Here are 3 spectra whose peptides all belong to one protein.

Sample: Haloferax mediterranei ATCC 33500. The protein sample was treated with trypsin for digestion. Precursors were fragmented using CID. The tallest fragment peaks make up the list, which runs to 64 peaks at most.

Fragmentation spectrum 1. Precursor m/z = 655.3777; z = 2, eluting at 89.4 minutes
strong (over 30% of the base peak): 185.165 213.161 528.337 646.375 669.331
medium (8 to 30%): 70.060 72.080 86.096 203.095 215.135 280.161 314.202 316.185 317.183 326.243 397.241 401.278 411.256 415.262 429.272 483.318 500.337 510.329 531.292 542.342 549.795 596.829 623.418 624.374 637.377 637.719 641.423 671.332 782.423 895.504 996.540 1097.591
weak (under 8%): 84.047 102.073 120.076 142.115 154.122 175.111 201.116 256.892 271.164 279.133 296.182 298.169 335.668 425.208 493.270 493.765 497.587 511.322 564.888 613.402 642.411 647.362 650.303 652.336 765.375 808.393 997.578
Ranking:
#1 VLTTLIPFSYR, probability 0.99
Fragment assignments:
- V immonium, 72.080
- L/I immonium, 86.096
- a2, 185.165
- b2, 213.161
- b3, 314.202
- internal LTT, 316.185
- b4-H2O, 397.241
- b4, 415.262
- y3, 425.208
- internal LTTL, 429.272
- b5-H2O, 510.329
- b5, 528.337
- y10-H2O++, 596.829
- b6-H2O, 623.418
- b6, 641.423
- precursor-H2O++, 646.375
- y5, 669.331
- y6, 782.423
- y7, 895.504
- y8, 996.540
- y9, 1097.591

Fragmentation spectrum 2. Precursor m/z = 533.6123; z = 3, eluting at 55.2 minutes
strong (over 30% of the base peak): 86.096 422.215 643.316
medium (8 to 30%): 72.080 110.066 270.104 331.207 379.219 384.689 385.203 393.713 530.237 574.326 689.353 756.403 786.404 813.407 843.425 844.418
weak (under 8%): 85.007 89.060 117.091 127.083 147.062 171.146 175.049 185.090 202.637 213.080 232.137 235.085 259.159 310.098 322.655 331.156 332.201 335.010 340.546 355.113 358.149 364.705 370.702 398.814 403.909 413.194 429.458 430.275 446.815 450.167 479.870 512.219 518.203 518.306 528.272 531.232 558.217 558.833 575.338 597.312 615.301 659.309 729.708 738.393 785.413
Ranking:
#1 HTYQLLGPDGSVVGR, probability 0.99
Fragment assignments:
- V immonium, 72.080
- L/I immonium, 86.096
- y2, 232.137
- y5++, 259.159
- internal GPD, 270.104
- y3, 331.207
- y9++, 422.215
- y4, 430.275
- b4-H2O, 512.219
- b4, 530.237
- y6, 574.326
- b5, 643.316
- y7, 689.353
- b6-H2O, 738.393
- b6, 756.403
- y8, 786.404
- y9, 843.425

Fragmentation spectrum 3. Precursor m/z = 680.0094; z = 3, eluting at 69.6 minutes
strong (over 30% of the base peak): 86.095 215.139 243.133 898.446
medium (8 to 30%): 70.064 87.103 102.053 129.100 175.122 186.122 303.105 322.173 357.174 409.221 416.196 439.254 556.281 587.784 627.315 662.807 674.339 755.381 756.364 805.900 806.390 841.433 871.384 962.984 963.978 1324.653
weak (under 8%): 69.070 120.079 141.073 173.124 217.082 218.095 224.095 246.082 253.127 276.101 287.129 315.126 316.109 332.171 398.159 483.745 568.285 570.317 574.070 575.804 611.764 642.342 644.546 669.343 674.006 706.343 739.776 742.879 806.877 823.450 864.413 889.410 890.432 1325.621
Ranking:
#1 IENATGKPVGSIDEAFSFR, probability 0.99
Fragment assignments:
- P immonium, 70.064
- L/I immonium, 86.095
- E immonium, 102.053
- F immonium, 120.079
- y1, 175.122
- internal GK, 186.122
- a2, 215.139
- b2, 243.133
- internal ENA, 315.126
- internal DEA, 316.109
- b3, 357.174
- y3, 409.221
- y8-H2O++, 483.745
- y4, 556.281
- b12-NH3++, 575.804
- y5, 627.315
- precursor-H2O+++, 674.006
- precursor-NH3+++, 674.339
- b14++, 706.343
- y14++, 755.381
- y6, 756.364
- y15++, 805.900
- b16-H2O++, 806.390
- b16-NH3++, 806.877
- y16++, 841.433
- y7, 871.384
- y17++, 898.446
- y18++, 962.984
- y12, 1324.653

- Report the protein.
  Uncharacterized protein (HFX_1950, I3R5Y6).

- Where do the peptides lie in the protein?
  HTYQLLGPDGSVVGR (92-106), VLTTLIPFSYR (120-130), IENATGKPVGSIDEAFSFR (131-149).

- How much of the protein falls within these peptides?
  They account for 45 of the protein's 179 residues (25%).